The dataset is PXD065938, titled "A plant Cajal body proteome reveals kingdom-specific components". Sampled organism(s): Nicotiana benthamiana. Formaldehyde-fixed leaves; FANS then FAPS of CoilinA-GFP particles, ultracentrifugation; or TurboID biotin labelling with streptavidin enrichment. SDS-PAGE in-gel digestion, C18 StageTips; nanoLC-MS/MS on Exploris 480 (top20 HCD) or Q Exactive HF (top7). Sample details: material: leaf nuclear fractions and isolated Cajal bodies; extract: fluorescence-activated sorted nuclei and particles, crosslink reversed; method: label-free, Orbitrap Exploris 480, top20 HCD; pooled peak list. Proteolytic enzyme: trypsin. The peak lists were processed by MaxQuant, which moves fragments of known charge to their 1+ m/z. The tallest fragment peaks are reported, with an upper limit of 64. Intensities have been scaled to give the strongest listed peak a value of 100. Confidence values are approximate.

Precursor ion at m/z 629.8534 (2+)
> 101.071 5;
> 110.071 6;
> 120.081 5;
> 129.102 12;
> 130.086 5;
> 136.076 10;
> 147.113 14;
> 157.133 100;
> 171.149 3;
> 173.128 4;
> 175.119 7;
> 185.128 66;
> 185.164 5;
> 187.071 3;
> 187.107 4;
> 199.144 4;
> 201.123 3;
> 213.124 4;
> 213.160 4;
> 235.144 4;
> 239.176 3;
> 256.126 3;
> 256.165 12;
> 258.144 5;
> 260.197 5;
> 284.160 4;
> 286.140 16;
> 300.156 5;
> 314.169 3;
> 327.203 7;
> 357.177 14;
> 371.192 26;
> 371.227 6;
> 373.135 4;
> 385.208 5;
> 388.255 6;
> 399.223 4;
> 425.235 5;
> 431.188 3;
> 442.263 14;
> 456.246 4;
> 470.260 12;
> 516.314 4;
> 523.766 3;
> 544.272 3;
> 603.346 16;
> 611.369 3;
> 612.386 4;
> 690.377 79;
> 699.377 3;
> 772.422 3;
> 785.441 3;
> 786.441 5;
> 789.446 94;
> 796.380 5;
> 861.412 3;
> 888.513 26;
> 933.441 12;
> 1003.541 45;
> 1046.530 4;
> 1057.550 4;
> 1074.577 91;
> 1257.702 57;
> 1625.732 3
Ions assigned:
157.133 a2
789.446 y7
1074.577 y10
690.377 y6
185.128 b2
1003.541 y9
888.513 y8
371.192 b4
603.346 y5
286.140 internal-ADV
147.113 y1
442.263 a5
256.165 b3
129.102 y1-H2O
470.260 b5
388.255 y3
371.227 y3-NH3
300.156 internal-IAD
130.086 y1-NH3
385.208 internal-ADVV
101.071 Q immonium
260.197 y2
399.223 internal-IADV
516.314 y4
187.107 internal-VS
199.144 internal-VV
1057.550 y10-NH3
431.188 internal-SSQQ
187.071 internal-AD
772.422 y7-NH3
314.169 internal-DVV
171.149 internal-VV-CO
ID: AIADVVSSQQLK (confidence 99%)
Modifications: none
Monoisotopic mass: 1257.6929 Da
Precursor mass error: -0.5 ppm
Matched intensity: 77%
Backbone bonds with an ion: 10 of 11
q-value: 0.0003
Neutral mass: 1257.692 Da
Residues the ladder does not order: A1-I2